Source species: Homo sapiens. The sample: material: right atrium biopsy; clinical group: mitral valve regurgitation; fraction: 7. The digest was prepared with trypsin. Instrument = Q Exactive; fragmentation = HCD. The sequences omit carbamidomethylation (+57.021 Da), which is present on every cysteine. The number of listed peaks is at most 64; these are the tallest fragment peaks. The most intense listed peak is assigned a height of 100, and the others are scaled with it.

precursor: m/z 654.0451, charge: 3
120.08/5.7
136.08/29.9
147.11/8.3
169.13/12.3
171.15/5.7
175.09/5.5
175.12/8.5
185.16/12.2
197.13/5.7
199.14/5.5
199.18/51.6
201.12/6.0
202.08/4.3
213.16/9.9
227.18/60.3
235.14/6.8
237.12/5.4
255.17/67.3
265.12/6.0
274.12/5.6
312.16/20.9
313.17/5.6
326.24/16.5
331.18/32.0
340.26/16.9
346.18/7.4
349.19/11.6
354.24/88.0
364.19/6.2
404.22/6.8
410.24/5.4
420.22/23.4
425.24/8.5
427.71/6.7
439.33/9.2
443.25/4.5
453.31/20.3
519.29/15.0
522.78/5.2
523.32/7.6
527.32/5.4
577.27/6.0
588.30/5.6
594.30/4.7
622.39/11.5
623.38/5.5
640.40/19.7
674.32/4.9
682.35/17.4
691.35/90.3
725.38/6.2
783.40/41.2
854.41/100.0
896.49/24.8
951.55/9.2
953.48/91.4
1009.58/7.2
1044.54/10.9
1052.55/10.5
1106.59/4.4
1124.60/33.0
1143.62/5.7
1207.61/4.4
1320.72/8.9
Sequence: LIIVSNPVDILTYVAW[Oxidation]K
Estimated confidence: 45%
Not ruled out: LLIVSNPVDILTYVAW[Oxidation]K [45%]
Precursor neutral mass: 1959.113 Da
Peak assignments (best match): 136.08: imm(Y) | 147.11: y1 | 199.18: a2 | 227.18: b2 | 312.16: int(PVD) | 326.24: int(IIV) | 331.18: y2-H2O | 340.26: b3 | 349.19: y2 | 364.19: int(TYV) | 420.22: y3 | 425.24: int(PVDI) | 439.33: b4 | 443.25: int(DILT) | 519.29: y4 | 622.39: b6-H2O | 623.38: b6-NH3 | 640.40: b6 | 682.35: y5 | 783.40: y6 | 896.49: y7 | 951.55: b9 | 1009.58: y8 | 1106.59: y9-H2O | 1124.60: y9 | 1320.72: y11